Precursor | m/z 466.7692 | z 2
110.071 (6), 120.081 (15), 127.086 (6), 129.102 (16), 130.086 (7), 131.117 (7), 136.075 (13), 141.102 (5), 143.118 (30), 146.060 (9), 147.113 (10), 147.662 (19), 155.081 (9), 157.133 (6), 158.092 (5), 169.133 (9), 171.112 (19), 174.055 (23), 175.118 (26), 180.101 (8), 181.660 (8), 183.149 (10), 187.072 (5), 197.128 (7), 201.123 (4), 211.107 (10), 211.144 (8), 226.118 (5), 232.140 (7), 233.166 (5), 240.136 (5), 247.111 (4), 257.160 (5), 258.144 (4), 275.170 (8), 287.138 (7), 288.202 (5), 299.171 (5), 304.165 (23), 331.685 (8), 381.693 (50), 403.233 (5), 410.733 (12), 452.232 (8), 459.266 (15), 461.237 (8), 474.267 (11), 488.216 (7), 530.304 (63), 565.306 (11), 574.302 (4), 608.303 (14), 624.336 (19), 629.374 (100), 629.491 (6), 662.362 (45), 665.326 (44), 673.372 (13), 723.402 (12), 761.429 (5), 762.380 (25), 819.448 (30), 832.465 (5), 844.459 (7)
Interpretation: IW(+3.99)VAQVGR, 0.90
Molecular formula: C42H69N13O11
Precursor error: -0.1 ppm
Matched intensity: 32%
Cleavages seen: 6 of 7
Protein: Glycogen phosphorylase (glgP, P9WMW1)
Protein positions: 214-221
Precursor neutral mass: 931.524 Da
Peak labels: 629.374 = y6, 530.304 = y5, 819.448 = y7, 175.118 = y1, 304.165 = b2, 459.266 = y4, 474.267 = b4, 232.140 = y2, 299.171 = internal VAQ, 158.092 = y1-NH3, 403.233 = b3

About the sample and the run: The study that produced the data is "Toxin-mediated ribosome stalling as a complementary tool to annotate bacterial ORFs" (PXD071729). The sample derives from Mycobacterium tuberculosis H37Rv. Peptides were produced with trypsin as the protease. Instrument | Orbitrap Eclipse.